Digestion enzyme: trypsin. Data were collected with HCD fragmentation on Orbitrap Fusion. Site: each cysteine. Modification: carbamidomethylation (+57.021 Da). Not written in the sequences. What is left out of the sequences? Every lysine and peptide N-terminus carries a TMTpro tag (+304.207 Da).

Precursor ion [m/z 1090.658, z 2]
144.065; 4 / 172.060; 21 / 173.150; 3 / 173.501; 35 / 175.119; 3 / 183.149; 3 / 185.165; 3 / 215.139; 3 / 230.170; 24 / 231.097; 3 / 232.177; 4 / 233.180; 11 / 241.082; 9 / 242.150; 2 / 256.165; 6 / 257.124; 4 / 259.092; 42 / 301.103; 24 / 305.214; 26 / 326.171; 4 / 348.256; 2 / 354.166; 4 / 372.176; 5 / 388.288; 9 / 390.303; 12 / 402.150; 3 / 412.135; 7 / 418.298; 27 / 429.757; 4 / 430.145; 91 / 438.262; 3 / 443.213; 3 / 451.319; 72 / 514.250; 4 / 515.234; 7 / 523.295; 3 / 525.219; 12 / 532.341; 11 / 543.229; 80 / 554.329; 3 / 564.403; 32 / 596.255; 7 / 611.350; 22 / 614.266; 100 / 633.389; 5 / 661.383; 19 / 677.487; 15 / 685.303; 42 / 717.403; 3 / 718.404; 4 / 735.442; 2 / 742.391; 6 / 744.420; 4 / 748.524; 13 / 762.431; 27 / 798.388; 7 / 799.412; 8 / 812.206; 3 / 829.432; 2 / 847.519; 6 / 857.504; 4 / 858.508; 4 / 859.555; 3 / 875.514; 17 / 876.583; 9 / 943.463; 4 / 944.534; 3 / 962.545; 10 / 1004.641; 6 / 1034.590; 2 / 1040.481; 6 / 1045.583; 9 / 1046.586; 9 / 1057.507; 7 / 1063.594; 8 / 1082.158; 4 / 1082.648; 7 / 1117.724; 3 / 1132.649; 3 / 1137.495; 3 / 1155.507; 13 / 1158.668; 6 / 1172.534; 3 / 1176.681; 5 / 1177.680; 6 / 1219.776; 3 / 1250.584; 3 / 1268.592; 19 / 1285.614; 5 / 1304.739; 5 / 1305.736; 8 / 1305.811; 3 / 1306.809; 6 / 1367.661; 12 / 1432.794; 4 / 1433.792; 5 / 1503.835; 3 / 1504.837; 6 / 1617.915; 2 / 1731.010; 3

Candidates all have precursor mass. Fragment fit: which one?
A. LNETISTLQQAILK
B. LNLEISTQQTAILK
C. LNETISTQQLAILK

Candidate A, LNETISTLQQAILK.

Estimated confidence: confident
Ion assignments: 451.319 (y1), 564.403 (y2), 762.431 (b4), 418.298 (b1), 305.214 (cleaved tag), 661.383 (b3), 875.514 (b5), 677.487 (y3), 748.524 (y4), 390.303 (a1), 532.341 (b2), 962.545 (b6), 1046.586 (b7-H2O+i), 876.583 (y5), 1045.583 (b7-H2O), 1063.594 (b7), 1305.736 (b9+i), 1177.680 (b8+i), 847.519 (a5), 1004.641 (y6), 1158.668 (b8-H2O), 1304.739 (b9), 633.389 (a3), 1176.681 (b8), 1433.792 (b10+i), 858.508 (b5-H2O+i), 744.420 (b4-H2O), 857.504 (b5-H2O), 1432.794 (b10), 1305.811 (y9), 944.534 (b6-H2O), 859.555 (y5-NH3), 1503.835 (b11), 1117.724 (y7)